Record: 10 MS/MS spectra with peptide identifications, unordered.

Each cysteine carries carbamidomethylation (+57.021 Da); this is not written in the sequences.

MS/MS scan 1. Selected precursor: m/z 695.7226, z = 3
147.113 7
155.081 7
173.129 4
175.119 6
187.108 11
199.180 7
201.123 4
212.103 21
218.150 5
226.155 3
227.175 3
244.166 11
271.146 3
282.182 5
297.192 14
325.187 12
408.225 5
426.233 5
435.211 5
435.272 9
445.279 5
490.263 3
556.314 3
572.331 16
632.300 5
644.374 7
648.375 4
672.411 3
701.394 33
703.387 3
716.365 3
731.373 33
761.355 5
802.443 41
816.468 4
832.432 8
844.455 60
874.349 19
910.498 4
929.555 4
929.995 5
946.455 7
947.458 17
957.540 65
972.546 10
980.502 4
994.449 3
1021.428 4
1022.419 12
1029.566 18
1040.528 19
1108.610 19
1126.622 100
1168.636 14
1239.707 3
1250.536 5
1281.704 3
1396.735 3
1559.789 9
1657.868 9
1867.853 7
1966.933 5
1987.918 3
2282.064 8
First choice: LLSLVYDIKPELHQNFR
Assignment confidence: 0.90
Other possibilities: -
Fragment matches: y1 = 175.119; a2 = 199.180; b2 = 227.175; b14-H2O++ = 816.468; y15++ = 929.995; y8 = 1040.528; y10 = 1281.704; y11 = 1396.735; y12 = 1559.789

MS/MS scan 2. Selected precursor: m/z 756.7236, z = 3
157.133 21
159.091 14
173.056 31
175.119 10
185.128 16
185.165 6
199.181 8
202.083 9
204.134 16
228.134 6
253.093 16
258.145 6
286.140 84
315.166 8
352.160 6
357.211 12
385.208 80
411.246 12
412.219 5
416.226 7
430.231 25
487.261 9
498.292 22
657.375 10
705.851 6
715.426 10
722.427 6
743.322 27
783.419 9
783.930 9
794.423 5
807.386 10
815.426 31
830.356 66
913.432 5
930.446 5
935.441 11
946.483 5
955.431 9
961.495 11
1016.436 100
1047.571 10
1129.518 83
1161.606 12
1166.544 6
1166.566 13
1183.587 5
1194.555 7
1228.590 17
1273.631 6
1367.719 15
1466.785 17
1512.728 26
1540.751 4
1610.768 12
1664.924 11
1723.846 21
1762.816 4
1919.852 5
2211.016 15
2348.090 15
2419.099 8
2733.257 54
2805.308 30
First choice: MGTDAQVVVAIQNFHGIAPSGR
Assignment confidence: 0.90
Other possibilities: -
Fragment matches: y1 = 175.119; y4 = 416.226; y5 = 487.261; y7 = 657.375; y15++ = 783.419; y8 = 794.423; y11-NH3 = 1166.566; y11 = 1183.587; y13 = 1367.719; y14 = 1466.785; y16 = 1664.924

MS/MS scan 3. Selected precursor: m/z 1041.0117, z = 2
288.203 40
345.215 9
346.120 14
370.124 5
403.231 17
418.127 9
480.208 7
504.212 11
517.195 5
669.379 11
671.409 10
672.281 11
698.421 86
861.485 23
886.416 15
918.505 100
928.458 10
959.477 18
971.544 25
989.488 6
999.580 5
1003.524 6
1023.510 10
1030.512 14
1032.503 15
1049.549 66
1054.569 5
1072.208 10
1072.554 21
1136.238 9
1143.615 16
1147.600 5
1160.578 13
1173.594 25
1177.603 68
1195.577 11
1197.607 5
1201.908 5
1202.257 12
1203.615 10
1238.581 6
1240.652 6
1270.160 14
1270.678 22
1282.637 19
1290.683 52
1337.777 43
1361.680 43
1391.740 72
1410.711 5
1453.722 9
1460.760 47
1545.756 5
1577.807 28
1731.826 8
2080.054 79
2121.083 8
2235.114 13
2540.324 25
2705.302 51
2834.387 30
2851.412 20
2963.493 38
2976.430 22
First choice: GVMDTWTLQMGYPVVDIR
Assignment confidence: 0.99
Other possibilities: -
Fragment matches: y2 = 288.203; y3 = 403.231; b5 = 504.212; b6-H2O = 672.281; y6 = 698.421; y7 = 861.485; b8-H2O = 886.416; y8 = 918.505; prec-NH3++ = 1032.503; y9 = 1049.549; y10-NH3 = 1160.578; y10 = 1177.603; y11 = 1290.683; y12 = 1391.740; y13 = 1577.807

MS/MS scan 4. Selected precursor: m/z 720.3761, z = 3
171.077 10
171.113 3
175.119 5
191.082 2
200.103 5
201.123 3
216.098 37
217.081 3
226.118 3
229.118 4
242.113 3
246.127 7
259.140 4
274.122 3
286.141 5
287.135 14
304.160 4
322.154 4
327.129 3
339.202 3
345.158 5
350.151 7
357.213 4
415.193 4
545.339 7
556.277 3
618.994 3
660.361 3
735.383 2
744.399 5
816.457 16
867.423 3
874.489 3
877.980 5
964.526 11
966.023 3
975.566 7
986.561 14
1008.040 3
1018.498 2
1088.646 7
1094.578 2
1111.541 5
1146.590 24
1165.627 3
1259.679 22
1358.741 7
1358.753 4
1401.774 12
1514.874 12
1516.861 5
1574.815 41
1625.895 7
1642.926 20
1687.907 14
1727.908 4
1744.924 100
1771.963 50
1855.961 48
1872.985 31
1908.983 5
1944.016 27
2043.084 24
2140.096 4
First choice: SGAAQGLSEVLCGLGVDRLEK
Assignment confidence: 0.99
Other possibilities: -
Fragment matches: internal GL = 171.113; internal AQ = 200.103; internal LS = 201.123; b3 = 216.098; internal SE = 217.081; internal EV = 229.118; internal LC-CO = 246.127; a4 = 259.140; internal LC = 274.122; b4 = 287.135; b5 = 415.193; y4 = 545.339; y5 = 660.361; y13-H2O++ = 735.383; y13++ = 744.399; y7 = 816.457; y9 = 986.561; y19++ = 1008.040; y10 = 1146.590; y11 = 1259.679; y12 = 1358.741; y14 = 1574.815; y15 = 1687.907; y16-NH3 = 1727.908; y16 = 1744.924; y17-NH3 = 1855.961; y17 = 1872.985; y18 = 1944.016

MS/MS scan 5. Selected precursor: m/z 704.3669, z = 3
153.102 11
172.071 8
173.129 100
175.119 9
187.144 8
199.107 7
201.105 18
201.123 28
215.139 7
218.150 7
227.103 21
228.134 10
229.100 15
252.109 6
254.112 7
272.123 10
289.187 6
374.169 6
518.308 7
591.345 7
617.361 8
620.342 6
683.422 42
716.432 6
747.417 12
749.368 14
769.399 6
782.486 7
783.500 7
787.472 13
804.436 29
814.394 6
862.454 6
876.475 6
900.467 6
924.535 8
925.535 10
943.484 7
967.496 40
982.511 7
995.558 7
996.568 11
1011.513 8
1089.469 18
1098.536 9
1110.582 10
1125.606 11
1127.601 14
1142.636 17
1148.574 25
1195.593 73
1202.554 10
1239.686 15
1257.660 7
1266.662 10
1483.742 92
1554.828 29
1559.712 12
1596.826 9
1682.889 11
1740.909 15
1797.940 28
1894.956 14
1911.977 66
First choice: TVNGGGASEVLMAHAVSQLAAK
Assignment confidence: 0.99
Other possibilities: -
Fragment matches: internal GGG = 172.071; a2 = 173.129; b2 = 201.123; y2 = 218.150; y3 = 289.187; y6 = 617.361; y12++ = 620.342; y7 = 716.432; y15-NH3++ = 769.399; y8 = 787.472; y16-H2O++ = 804.436; y10 = 995.558; y12 = 1239.686; y15 = 1554.828; y17 = 1682.889

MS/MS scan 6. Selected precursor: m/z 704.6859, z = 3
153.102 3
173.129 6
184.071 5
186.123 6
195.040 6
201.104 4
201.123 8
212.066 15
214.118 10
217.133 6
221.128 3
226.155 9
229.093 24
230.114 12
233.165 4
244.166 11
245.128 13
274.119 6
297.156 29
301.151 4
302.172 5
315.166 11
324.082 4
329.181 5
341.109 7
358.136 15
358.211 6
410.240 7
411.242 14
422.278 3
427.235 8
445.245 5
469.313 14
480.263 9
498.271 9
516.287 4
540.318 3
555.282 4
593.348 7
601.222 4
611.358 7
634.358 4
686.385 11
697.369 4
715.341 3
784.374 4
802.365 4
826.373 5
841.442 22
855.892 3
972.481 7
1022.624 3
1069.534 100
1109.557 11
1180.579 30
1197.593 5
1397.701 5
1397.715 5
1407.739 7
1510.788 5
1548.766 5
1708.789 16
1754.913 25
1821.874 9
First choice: NNEPFISLQPMGGEEPKPK
Assignment confidence: 0.99
Other possibilities: -
Fragment matches: internal IS-CO = 173.129; internal IS = 201.123; b2-NH3 = 212.066; internal PF-CO = 217.133; y2-H2O = 226.155; b2 = 229.093; y2 = 244.166; internal PF = 245.128; internal SLQ = 329.181; b3-NH3 = 341.109; b3 = 358.136; internal PFI = 358.211; internal PFIS = 445.245; y4 = 469.313; internal PFISLQ = 686.385; b6 = 715.341; b7 = 802.365; y8 = 841.442; y9 = 972.481; y10 = 1069.534; y11 = 1197.593; y13 = 1397.715; y14 = 1510.788; y16 = 1754.913

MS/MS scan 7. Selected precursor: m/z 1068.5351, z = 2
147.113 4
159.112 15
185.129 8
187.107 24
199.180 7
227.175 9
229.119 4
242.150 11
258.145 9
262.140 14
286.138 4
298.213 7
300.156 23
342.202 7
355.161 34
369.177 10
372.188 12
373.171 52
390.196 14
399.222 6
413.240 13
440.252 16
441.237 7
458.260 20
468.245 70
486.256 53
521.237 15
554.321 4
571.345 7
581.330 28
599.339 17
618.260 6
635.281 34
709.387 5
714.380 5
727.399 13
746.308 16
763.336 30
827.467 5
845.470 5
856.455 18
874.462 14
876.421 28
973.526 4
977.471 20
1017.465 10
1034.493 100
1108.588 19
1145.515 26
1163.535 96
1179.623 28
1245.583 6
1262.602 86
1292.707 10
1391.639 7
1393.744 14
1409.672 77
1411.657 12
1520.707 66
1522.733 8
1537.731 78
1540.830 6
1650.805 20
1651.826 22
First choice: SVADLIQFVEGTLQNMQDK
Assignment confidence: 0.99
Other possibilities: -
Fragment matches: y1 = 147.113; a2 = 159.112; b2 = 187.107; internal LI-CO = 199.180; internal LI = 227.175; internal DL = 229.119; internal IQ = 242.150; b3 = 258.145; y2 = 262.140; internal VAD = 286.138; internal ADL = 300.156; internal DLI = 342.202; b4-H2O = 355.161; y3-H2O = 372.188; b4 = 373.171; y3 = 390.196; internal VADL = 399.222; internal ADLI = 413.240; a5 = 458.260; b5-H2O = 468.245; b5 = 486.256; y4 = 521.237; a6 = 571.345; b6-H2O = 581.330; b6 = 599.339; y5-NH3 = 618.260; y5 = 635.281; b7-H2O = 709.387; b7 = 727.399; y6-NH3 = 746.308; y6 = 763.336; b8-H2O = 856.455; b8 = 874.462; y7 = 876.421; b9 = 973.526; y8 = 977.471; y9-NH3 = 1017.465; y9 = 1034.493; y10-H2O = 1145.515; y10 = 1163.535; y11-NH3 = 1245.583; y11 = 1262.602; y12 = 1409.672; y13-NH3 = 1520.707; y13 = 1537.731; y14 = 1650.805

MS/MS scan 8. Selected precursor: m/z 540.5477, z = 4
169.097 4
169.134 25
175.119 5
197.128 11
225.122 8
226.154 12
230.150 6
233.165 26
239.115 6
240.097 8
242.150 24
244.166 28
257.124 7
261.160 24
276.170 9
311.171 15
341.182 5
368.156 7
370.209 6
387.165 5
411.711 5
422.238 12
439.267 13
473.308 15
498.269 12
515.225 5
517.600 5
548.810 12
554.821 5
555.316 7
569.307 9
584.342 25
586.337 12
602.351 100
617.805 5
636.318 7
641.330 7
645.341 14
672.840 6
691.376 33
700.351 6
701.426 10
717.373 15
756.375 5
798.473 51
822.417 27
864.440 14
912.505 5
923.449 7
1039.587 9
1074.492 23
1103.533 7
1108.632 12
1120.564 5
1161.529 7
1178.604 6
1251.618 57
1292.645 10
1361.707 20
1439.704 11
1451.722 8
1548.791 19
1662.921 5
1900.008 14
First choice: IQQQFMFKPVNPVETKPK
Assignment confidence: 0.99
Other possibilities: -
Fragment matches: internal PV-CO = 169.134; internal PV = 197.128; b2-NH3 = 225.122; y2-H2O = 226.154; internal TK = 230.150; b2 = 242.150; y2 = 244.166; internal QQ = 257.124; internal FK = 276.170; internal PVN = 311.171; b3 = 370.209; internal KPVN = 439.267; y4 = 473.308; b4 = 498.269; y10++ = 554.821; internal PVETK = 555.316; y5-H2O = 584.342; y5 = 602.351; b5 = 645.341; b11-NH3++ = 672.840; y6 = 701.426; y7 = 798.473; b7 = 923.449; y10 = 1108.632; b11 = 1361.707; y16-H2O = 1900.008

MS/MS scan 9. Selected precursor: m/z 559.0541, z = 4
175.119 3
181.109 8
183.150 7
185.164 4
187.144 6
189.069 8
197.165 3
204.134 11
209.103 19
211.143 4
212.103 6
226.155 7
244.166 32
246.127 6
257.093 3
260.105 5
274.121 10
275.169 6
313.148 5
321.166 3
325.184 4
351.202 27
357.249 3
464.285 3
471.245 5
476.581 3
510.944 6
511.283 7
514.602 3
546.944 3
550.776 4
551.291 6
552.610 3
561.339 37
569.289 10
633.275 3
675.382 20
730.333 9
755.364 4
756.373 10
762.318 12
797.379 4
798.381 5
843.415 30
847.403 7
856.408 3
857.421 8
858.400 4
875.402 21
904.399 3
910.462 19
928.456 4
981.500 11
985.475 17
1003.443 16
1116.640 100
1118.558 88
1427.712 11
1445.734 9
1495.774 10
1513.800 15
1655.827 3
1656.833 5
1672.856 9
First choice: KLDNKDQYKPNTLNPIFGK
Assignment confidence: 0.90
Other possibilities: -
Fragment matches: y2 = 204.134; y3 = 351.202; y4 = 464.285; y5 = 561.339; y6 = 675.382; b12 = 1445.734; b14-NH3 = 1655.827; b14-NH3 M+1 = 1656.833; b14 = 1672.856

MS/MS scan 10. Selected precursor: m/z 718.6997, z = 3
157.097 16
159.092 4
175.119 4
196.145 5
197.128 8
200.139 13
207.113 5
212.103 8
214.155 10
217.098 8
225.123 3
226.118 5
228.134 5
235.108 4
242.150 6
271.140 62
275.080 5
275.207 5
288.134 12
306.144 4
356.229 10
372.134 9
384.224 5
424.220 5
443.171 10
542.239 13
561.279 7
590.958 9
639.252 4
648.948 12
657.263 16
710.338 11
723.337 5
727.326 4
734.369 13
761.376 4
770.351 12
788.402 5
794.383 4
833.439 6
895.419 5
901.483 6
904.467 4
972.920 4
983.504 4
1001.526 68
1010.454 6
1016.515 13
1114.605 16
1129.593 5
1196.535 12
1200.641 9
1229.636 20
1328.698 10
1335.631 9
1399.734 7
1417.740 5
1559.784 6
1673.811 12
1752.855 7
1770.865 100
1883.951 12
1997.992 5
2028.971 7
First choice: GVNLPNCAVDLPAVSEQDKK
Assignment confidence: 0.99
Other possibilities: -
Fragment matches: b2 = 157.097; internal NL-CO = 200.139; internal PN = 212.103; internal NL = 228.134; b3 = 271.140; internal NC = 275.080; y2 = 275.207; a4 = 356.229; internal PNC = 372.134; b4 = 384.224; internal PNCA = 443.171; internal PNCAV = 542.239; internal PNCAVD = 657.263; y6 = 734.369; y7 = 833.439; y8 = 904.467; y9-H2O = 983.504; y9 = 1001.526; y10 = 1114.605; y11 = 1229.636; y12 = 1328.698; y13 = 1399.734; y14 = 1559.784; y15 = 1673.811; y16-H2O = 1752.855; y16 = 1770.865; y17 = 1883.951; y18 = 1997.992

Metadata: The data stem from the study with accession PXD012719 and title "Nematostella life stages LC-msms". The sample originates from Nematostella vectensis. Protease used: trypsin. What were the spectra measured on? Q Exactive. These are deconvoluted peaks, so an ion of higher charge, the precursor included, can appear at its 1+ m/z.